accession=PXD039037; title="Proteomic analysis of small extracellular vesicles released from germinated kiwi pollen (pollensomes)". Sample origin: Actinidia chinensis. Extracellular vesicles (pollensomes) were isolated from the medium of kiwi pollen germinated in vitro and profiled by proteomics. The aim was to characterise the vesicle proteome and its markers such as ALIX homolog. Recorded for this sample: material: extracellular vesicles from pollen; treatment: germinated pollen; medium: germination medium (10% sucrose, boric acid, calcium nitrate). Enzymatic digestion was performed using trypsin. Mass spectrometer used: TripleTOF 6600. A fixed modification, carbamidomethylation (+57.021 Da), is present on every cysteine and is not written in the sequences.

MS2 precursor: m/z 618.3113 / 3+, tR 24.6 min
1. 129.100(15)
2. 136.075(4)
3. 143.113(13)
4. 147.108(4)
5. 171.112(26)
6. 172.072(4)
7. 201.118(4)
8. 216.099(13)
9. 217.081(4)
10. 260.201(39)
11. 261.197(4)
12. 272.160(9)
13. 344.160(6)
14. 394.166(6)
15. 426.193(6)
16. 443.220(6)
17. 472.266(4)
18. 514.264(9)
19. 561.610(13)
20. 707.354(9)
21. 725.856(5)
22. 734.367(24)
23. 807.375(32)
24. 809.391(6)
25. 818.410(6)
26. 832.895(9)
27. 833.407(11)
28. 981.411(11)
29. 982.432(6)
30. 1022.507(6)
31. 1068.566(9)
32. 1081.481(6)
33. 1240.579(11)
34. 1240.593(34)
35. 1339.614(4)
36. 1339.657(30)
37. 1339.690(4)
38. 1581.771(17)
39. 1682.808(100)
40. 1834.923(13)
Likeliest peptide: AVTNQVGDNYYRPDLK
Assignment confidence: 90%
PTMs: none; Calculated monoisotopic mass: 1851.9115 Da; Backbone bonds with an ion: 7 of 15; Measured neutral mass: 1851.912 Da; Order not fixed by the main ion series: A1-V2, G7-D8, N9-D14, L15-K16
Assignments:
* 260.20 = y2
* 1068.57 = y8
* 1240.59 = y10
* 1339.66 = y11
* 734.37 = y12 2+
* 1581.77 = y13
* 1682.81 = y14
* 561.61 = y14 3+
* 171.11 = b2
* 272.16 = b3
* 514.26 = b5
* 725.86 = y12-NH3 2+
* 832.90 = y14-H2O 2+
* 833.41 = y14-NH3 2+
* 216.10 = internal-TN
* 136.08 = imm. Y